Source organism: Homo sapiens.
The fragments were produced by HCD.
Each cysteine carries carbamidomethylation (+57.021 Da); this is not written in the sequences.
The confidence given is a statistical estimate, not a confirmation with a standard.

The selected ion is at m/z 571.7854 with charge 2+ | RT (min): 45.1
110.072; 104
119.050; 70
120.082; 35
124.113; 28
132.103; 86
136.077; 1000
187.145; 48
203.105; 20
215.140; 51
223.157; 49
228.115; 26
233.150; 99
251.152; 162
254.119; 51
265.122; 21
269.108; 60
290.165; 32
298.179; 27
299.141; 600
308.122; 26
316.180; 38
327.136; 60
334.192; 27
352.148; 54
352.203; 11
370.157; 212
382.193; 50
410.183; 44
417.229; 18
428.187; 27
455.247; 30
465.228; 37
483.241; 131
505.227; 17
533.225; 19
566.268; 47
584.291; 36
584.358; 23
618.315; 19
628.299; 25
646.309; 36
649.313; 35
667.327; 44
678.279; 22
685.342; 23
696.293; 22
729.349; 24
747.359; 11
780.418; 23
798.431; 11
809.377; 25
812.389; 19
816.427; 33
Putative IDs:
* YYTMHLTTL | secure
PTMs: none
Elemental formula: C53H79N11O15S
Theoretical neutral mass: 1141.5478 Da
Intensity explained: 77%
Backbone bonds with an ion: 6 of 8
From protein: ATP synthase mitochondrial F1 complex assembly factor 2 (ATPAF2, Q8N5M1)
Neutral mass: 1141.556 Da
Marked peaks: 136.077: Imm-Y; 299.141: a2; 370.157: internal TMH; 251.152: internal HL; 483.241: internal TMHL; 110.072: Imm-H; 233.150: y2; 132.103: y1; 327.136: b2; 269.108: internal MH; 352.148: internal TMH-H2O; 215.140: y2-H2O; 382.193: internal MHL; 223.157: internal HL-CO; 816.427: y7; 334.192: y3; 428.187: b3; 809.377: b6; 678.279: b5-H2O; 696.293: b5; 265.122: internal YT; 203.105: internal TT; 533.225: internal YTMH; 352.203: internal HLT; 798.431: y7-H2O